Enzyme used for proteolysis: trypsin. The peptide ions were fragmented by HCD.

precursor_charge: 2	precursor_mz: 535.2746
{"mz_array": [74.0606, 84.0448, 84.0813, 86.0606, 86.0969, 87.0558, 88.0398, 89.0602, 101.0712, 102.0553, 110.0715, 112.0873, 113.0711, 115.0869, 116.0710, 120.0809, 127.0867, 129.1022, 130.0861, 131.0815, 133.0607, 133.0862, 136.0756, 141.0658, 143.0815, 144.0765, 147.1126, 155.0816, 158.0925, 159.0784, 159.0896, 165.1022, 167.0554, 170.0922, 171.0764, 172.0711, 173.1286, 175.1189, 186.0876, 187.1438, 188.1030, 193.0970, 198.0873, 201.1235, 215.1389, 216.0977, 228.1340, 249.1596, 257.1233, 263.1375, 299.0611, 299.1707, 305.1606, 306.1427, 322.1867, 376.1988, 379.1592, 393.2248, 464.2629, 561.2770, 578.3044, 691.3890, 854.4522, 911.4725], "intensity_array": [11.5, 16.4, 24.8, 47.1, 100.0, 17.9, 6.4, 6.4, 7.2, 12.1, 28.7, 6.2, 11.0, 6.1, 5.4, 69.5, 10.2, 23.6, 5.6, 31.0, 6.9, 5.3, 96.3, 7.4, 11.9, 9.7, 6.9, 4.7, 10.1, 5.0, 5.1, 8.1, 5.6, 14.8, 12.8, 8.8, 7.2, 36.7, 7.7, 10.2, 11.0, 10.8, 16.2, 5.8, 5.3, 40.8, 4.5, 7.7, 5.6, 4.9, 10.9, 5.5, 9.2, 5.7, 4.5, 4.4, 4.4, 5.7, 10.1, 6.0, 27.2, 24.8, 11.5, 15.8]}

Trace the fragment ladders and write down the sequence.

The precursor ion (m/z 535.2746, charge 2+) has a neutral mass of 1068.535 Da.

y series (read from the C-terminus; start 19.018, water plus a proton):
y1 175.1189: +156.1011 = R
y2 322.1867: +147.0678 = F
y3 393.2248: +71.0381 = A
y4 464.2629: +71.0381 = A
y5 578.3044: +114.0415 = N
y6 691.3890: +113.0846 = L/I
y7 854.4522: +163.0632 = Y
y8 911.4725: +57.0203 = G
From: last y ion; to: whole peptide (MH+); difference: 158.07 = T with the terminal +57.02

The b series is read from the N-terminus and starts from a proton (1.007):
b1 159.0784: +158.0711 = T with the terminal +57.02
b2 216.0977: +57.0193 = G
b3 379.1592: +163.0615 = Y

The peptide comes out as (cam)-TGYINAAFR, calculated mass 1068.535 Da. The steps do not tell L from I, so the letters chosen there are not shown by the ladders.

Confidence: 0.90
Ions assigned:
* 74.06 = T immonium
* 86.10 = L/I immonium
* 87.06 = N immonium
* 112.09 = R-NH3 immonium
* 115.09 = internal-AA-CO
* 120.08 = F immonium
* 131.08 = a1+
* 136.08 = Y immonium
* 143.08 = internal-AA
* 158.09 = y1-NH3+
* 159.08 = b1+
* 175.12 = y1+
* 186.09 = internal-NA
* 188.10 = a2+
* 198.09 = b2-H2O+
* 216.10 = b2+
* 228.13 = internal-IN
* 257.12 = internal-NAA
* 299.17 = internal-INA
* 305.16 = y2-NH3+
* 322.19 = y2+
* 376.20 = y3-NH3+
* 379.16 = b3+
* 393.22 = y3+
* 464.26 = y4+
* 561.28 = y5-NH3+
* 578.30 = y5+
* 691.39 = y6+
* 854.45 = y7+
* 911.47 = y8+